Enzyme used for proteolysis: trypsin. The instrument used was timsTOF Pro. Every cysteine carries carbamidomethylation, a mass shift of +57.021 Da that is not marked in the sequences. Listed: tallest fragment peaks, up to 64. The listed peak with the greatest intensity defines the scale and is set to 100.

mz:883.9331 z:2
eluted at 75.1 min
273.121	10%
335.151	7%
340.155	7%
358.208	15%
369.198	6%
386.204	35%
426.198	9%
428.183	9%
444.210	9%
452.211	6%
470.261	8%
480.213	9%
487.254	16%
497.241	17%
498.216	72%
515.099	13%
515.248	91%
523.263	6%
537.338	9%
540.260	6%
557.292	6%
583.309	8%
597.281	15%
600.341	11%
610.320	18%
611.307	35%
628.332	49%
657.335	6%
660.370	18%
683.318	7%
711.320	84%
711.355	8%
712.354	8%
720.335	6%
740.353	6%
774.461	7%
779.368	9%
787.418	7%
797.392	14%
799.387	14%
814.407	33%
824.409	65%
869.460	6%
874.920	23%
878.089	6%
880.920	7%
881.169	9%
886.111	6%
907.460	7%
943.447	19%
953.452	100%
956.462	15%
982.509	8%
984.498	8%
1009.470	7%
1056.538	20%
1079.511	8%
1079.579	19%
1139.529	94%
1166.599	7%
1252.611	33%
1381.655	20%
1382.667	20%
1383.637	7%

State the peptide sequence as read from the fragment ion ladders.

The neutral mass calculated from the precursor m/z 883.9331 and charge 2+ is 1765.852 Da.

y ladder from the C-terminus, baseline water + proton = 19.018:
y2 335.151: +316.133 = a gap consistent with C(+57.02) + R
y3 498.216: +163.065 = Y
y4 597.281: +99.065 = V
y5 711.320: +114.039 = N
y6 824.409: +113.089 = L/I
y7 953.452: +129.043 = E
y8 1139.529: +186.077 = W
y9 1252.611: +113.082 = L/I
y10 1381.655: +129.044 = E
From the last y ion to the intact peptide (MH+): 385.20 = a stretch of undetermined residues

b-ion ladder, read starting at the N-terminus, from a single proton (1.007):
b ion 273.121: +272.114 = a stretch of undetermined residues
b ion 386.204: +113.083 = L/I
b ion 515.248: +129.044 = E
b ion 628.332: +113.084 = L/I
b ion 814.407: +186.075 = W
b ion 943.447: +129.040 = E
b ion 1056.538: +113.091 = L/I

Putting the steps together: [272.114 Da]LELWELNVY[316.133 Da]. This is not a full sequence. I and L are not distinguished.

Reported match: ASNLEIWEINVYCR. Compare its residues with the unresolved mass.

272.114 = ASN (calculated 272.112)
316.133 = C(cam)R (calculated 316.132)
Whole peptide: calculated 1765.846 Da, measured 1765.852.

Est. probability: 0.99
Ions assigned: y2 +CR = 335.151, y3 +Y = 498.216, y4 +V = 597.281, y5 +N = 711.320, y6 +I = 824.409, y7 +E = 953.452, y8 +W = 1139.529, y9 +I = 1252.611, y10 +E = 1381.655, b3 +ASN = 273.121, b4 +L = 386.204, b5 +E = 515.248, b6 +I = 628.332, b7 +W = 814.407, b8 +E = 943.447, b9 +I = 1056.538, b5-H2O = 497.241, b6-H2O = 610.320, b6-NH3 = 611.307, b7-NH3 = 797.392, a4 = 358.208, a5 = 487.254, prec-H2O(2+) = 874.920, internal SNLE = 444.210, internal NLEI = 470.261, y10 13C = 1382.667